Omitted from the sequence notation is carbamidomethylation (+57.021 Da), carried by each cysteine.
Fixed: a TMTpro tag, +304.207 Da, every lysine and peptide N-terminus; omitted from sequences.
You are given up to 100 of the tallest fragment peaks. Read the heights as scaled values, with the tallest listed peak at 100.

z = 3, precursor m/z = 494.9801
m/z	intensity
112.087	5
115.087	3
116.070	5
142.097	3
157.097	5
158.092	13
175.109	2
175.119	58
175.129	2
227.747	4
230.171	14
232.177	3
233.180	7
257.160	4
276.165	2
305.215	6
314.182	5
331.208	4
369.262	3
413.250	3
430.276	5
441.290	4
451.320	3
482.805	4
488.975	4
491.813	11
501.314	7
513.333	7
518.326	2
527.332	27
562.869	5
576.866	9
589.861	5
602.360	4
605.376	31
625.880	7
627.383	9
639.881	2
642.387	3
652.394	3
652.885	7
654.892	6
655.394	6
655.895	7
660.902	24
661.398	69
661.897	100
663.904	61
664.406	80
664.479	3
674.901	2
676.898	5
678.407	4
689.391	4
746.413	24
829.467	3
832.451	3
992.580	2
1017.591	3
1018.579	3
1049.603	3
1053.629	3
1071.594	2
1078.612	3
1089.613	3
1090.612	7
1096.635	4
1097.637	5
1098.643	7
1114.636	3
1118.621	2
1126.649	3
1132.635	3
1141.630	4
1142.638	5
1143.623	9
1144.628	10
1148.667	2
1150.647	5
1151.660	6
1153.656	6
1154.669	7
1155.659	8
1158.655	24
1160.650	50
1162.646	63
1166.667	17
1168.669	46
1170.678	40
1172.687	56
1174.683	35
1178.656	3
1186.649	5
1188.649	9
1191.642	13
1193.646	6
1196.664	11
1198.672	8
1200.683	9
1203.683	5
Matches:
1. KGSTAVGVR	near certain, 99%
Calculated monoisotopic mass: 1481.9175 Da | Mass error: +0.6 ppm | Share of listed intensity explained: 19% | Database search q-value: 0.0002 | Protein match: Proteasome subunit alpha type-7 (PSMA7, O14818)
Annotated peaks: {"y(1)": 175.119, "y(3)": 331.208, "y(4)": 430.276, "y(5)": 501.314, "y(6)": 602.360, "y(7)": 689.391, "y(8)": 746.413, "b(1)²⁺": 369.262, "b(3)²⁺": 441.290, "b(4)²⁺": 491.813, "b(5)²⁺": 527.332, "b(6)²⁺": 576.866, "b(7)²⁺": 605.376, "y(1)-NH3": 158.092, "y(2)-NH3": 257.160, "y(3)-NH3": 314.182, "y(4)-NH3": 413.250, "b(4)-H2O²⁺": 482.805, "b(5)-H2O²⁺": 518.326, "prec-H2O³⁺": 488.975, "immonium R-NH3": 112.087, "whole tag": 305.215}

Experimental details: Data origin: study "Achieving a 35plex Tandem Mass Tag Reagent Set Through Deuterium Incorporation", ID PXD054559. Source organism: Homo sapiens. Sample conditions: material: cells. The digesting enzyme was trypsin. These are HCD spectra.